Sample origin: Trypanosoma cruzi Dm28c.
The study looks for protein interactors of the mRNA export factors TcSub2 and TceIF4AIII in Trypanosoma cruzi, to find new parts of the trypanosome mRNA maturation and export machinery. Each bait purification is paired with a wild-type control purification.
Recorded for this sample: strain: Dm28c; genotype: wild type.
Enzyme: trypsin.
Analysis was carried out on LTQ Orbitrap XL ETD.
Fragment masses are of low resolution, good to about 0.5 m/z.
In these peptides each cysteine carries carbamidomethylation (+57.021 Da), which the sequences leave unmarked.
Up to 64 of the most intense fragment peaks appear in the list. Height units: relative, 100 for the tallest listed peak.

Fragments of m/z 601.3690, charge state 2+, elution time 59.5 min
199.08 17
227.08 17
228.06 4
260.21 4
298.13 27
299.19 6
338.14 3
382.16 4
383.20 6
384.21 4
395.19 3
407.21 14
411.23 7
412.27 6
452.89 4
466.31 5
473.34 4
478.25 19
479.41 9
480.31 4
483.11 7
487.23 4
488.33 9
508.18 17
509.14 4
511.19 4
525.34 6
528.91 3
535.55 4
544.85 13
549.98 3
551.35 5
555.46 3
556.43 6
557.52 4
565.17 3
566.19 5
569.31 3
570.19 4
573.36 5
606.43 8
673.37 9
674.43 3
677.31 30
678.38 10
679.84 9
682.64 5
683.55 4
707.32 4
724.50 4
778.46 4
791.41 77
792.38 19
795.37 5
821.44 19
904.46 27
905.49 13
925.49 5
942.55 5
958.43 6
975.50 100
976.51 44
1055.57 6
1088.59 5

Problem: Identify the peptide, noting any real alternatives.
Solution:
#1 ILALNAQAFLK - 99%

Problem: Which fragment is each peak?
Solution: 199.08 (a2); 227.08 (b2); 260.21 (y2); 298.13 (b3); 383.20 (a4); 407.21 (y3); 411.23 (b4); 478.25 (y4); 488.33 (y9²⁺); 508.18 (b5-NH3); 509.14 (b5-NH3 iso1); 525.34 (b5); 544.85 (y10²⁺); 606.43 (y5); 677.31 (y6); 678.38 (y6 iso1); 707.32 (b7-NH3); 724.50 (b7); 778.46 (b8-NH3); 791.41 (y7); 792.38 (y7 iso1); 795.37 (b8); 904.46 (y8); 905.49 (y8 iso1); 925.49 (b9-NH3); 942.55 (b9); 958.43 (y9-NH3); 975.50 (y9); 976.51 (y9 iso1); 1055.57 (b10); 1088.59 (y10)

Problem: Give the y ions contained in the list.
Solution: y2, y3, y4, y5, y6, y7, y8, y9 and y10.

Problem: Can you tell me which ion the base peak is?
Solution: The signal at m/z 975.50 is annotated y9: the last 9 residues (ALNAQAFLK), charge 1+.

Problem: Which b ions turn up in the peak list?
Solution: b2, b3, b4, b5, b7, b8, b9 and b10.